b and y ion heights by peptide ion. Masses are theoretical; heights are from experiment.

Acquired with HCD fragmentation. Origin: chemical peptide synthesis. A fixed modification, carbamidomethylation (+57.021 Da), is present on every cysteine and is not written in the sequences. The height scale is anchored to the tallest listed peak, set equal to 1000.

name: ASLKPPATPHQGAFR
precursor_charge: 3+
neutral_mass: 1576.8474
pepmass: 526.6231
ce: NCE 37
mz: [589.807, 812.416, 541.281, 578.305, 450.246, 1081.554, 175.119, 358.185, 406.712, 715.363, 913.464, 984.501, 159.076, 457.236, 766.446, 497.308, 492.754, 665.398]
relInt: [1000, 740, 460, 410, 340, 340, 320, 300, 260, 260, 140, 140, 110, 90, 90, 70, 50, 40]
assignment: ["y11^2", "y7", "y10^2", "y5", "y4", "y10", "y1", "y6^2", "y7^2", "y6", "y8", "y9", "b2", "y8^2", "b8", "b5", "y9^2", "b7"]

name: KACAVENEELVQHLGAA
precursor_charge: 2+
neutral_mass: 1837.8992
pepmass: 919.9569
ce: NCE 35
mz: [468.257, 1031.446, 1144.530, 530.276, 431.207, 1243.599, 1371.657, 659.318, 754.862, 360.170, 596.315, 902.404, 516.227, 200.139, 572.769, 811.404, 695.383, 773.361, 331.198, 839.914, 1309.638, 161.092, 808.468, 1180.596, 622.303, 875.433, 451.705, 469.259, 1066.553, 218.114, 937.510]
relInt: [1000, 768, 733, 605, 442, 419, 407, 384, 384, 326, 314, 302, 279, 209, 209, 198, 163, 163, 151, 151, 151, 140, 116, 105, 93, 93, 81, 81, 81, 58, 47]
assignment: ["y5", "b9", "b10", "b5", "b4", "b11", "b12", "b6", "b13^2", "b3", "y6", "b8", "b9^2", "b2", "b10^2", "b14^2", "y7", "b7", "y4", "b15^2", "y12", "y2", "y8", "y11", "b11^2", "b16^2", "b8^2", "y9^2", "y10", "y3", "y9"]

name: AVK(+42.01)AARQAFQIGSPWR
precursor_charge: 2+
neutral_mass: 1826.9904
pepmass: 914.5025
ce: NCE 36
mz: [341.218, 175.119, 1113.616, 1189.611, 602.305, 1061.553, 458.251, 843.447, 1370.754, 990.516, 412.255, 1283.722, 639.394, 708.878, 985.558, 715.389, 171.113]
relInt: [1000, 800, 590, 550, 540, 530, 500, 270, 240, 220, 200, 190, 180, 170, 170, 160, 140]
assignment: ["b3", "y1", "b10", "y10", "y5", "y9", "y3", "y7", "b13", "y8", "b4", "b12", "b6", "y12^2", "b9", "y6", "b2"]

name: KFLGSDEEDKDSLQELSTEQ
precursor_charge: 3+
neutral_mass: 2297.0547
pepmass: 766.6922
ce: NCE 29
mz: [147.076, 861.397, 917.939, 796.876, 276.119, 732.846, 464.199, 1021.447, 377.167, 389.255, 1076.500, 648.335, 906.420, 961.455, 276.171, 676.304, 777.378, 577.283, 632.788, 706.325, 1011.979, 533.308, 446.276, 834.384, 947.468, 1149.542, 1264.569, 1464.685, 1351.601]
relInt: [1000, 390, 230, 170, 140, 110, 100, 100, 90, 90, 80, 70, 70, 70, 60, 60, 60, 40, 40, 40, 40, 30, 20, 20, 20, 20, 20, 20, 10]
assignment: ["y1", "b15^2", "b16^2", "b14^2", "y2", "b13^2", "y4", "b9", "y3", "b3", "b19^2", "b6", "b8", "b17^2", "b2", "b12^2", "b7", "y5", "b11^2", "y6", "b18^2", "b5", "b4", "y7", "y8", "b10", "b11", "b13", "b12"]

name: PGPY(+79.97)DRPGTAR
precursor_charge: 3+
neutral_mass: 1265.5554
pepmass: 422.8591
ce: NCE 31
mz: [585.259, 556.748, 329.193, 501.278, 155.081, 175.119, 508.221, 386.707, 383.650, 404.225, 251.143, 495.164, 610.191, 246.156, 347.204, 546.729, 657.379]
relInt: [1000, 410, 170, 150, 80, 70, 70, 40, 30, 30, 20, 20, 20, 10, 10, 10, 10]
assignment: ["y10^2", "y9^2", "y6^2", "y5", "b2", "y1", "y8^2", "y7^2", "b6^2", "y4", "y5^2", "b4", "b5", "y2", "y3", "b10^2", "y6"]

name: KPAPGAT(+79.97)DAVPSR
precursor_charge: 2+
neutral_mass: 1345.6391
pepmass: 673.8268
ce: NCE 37
mz: [529.309, 359.204, 297.192, 644.336, 525.734, 262.151, 226.155, 175.119, 1050.462, 458.272]
relInt: [1000, 940, 610, 480, 460, 430, 410, 250, 250, 230]
assignment: ["y5", "y3", "b3", "y6", "y10^2", "y2", "b2", "y1", "y10", "y4"]

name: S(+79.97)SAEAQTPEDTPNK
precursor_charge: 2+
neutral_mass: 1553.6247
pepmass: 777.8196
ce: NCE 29
mz: [800.378, 901.426, 1100.522, 1229.564, 358.208, 1029.485, 326.075, 459.256, 455.117, 574.283, 755.261, 255.038, 526.154, 615.286, 147.113, 261.156, 703.326, 451.217, 515.246, 550.765, 650.804]
relInt: [1000, 630, 510, 430, 320, 300, 190, 180, 120, 70, 70, 50, 40, 40, 20, 20, 20, 10, 10, 10, 10]
assignment: ["y7", "y8", "y10", "y11", "y3", "y9", "b3", "y4", "b4", "y5", "b7", "b2", "b5", "y11^2", "y1", "y2", "y6", "y8^2", "y9^2", "y10^2", "y12^2"]